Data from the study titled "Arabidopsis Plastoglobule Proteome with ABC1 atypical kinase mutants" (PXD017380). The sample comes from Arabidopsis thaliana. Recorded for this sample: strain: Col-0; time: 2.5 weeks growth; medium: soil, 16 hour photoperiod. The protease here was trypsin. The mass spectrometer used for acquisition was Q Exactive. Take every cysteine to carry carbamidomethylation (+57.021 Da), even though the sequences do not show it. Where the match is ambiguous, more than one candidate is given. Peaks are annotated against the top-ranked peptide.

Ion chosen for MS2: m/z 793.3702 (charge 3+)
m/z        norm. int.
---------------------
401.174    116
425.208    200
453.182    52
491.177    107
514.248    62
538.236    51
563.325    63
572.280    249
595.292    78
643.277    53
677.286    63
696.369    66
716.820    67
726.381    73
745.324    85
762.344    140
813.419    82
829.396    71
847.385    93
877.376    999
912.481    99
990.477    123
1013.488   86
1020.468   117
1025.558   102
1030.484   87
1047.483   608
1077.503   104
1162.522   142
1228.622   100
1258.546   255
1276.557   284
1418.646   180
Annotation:
- y6, 877.376
- y8, 1047.483
- y10, 1276.557
- y10-18, 1258.546
- y4, 572.280
- y3, 425.208
- y12, 1418.646
- y9, 1162.522
- y5, 762.344
- y7, 990.477
- b4, 401.174
- b8, 847.385
- b10-18, 1013.488
- y5-17, 745.324
- b8-18, 829.396
- b5, 514.248
- b6-18, 643.277
- int DW(+3.99)F, 453.182
Rank 1: GIDDIM(+15.99)VSLAANDGIDW(+3.99)FDYK
Chance of being right: 90%
Modifications: oxidation on M6 and oxidation to kynurenine on W17; Molecular formula: C105H156N24O37S; Theoretical neutral mass: 2377.0784 Da; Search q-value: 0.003; Observed mass: 2377.089 Da